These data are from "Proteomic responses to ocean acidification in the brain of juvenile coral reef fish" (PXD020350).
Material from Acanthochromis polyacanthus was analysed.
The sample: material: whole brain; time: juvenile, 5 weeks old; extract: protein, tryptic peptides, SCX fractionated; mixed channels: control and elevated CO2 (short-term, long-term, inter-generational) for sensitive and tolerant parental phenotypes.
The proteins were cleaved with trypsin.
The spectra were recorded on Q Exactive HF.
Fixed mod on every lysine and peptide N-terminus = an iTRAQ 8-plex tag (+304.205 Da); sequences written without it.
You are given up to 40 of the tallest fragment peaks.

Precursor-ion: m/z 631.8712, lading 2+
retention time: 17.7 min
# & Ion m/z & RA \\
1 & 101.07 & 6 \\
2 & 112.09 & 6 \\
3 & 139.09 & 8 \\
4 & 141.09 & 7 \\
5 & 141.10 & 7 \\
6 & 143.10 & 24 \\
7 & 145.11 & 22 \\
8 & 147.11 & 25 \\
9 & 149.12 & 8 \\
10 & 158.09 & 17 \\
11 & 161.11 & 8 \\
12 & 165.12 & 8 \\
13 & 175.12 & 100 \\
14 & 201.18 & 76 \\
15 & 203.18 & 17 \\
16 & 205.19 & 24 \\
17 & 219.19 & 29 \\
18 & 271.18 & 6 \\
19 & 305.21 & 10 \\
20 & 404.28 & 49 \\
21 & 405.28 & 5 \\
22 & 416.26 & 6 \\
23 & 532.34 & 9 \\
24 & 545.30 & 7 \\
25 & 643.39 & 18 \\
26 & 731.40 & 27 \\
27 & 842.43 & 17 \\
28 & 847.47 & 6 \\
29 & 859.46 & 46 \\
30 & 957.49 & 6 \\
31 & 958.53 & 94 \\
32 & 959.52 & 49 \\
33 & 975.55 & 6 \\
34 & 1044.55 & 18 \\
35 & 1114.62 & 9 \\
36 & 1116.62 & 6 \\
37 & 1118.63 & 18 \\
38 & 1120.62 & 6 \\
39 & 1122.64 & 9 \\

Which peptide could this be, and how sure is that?
VQSVEQIR [confident]

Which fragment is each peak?
imm. Q = 101.07, imm. R-17 = 112.09, y1-17 = 158.09, y1 = 175.12, y2-17 = 271.18, tag ion = 305.21, b1 = 404.28, y3 = 416.26, b2 = 532.34, y4 = 545.30, y6 = 731.40, y7-17 = 842.43, b5 = 847.47, y7 = 859.46, b6 = 975.55

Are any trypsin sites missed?
Zero.

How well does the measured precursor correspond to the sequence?
The error is -1.5 ppm relative to the theoretical m/z of 631.8721.

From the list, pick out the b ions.
b1, b2, b5 and b6.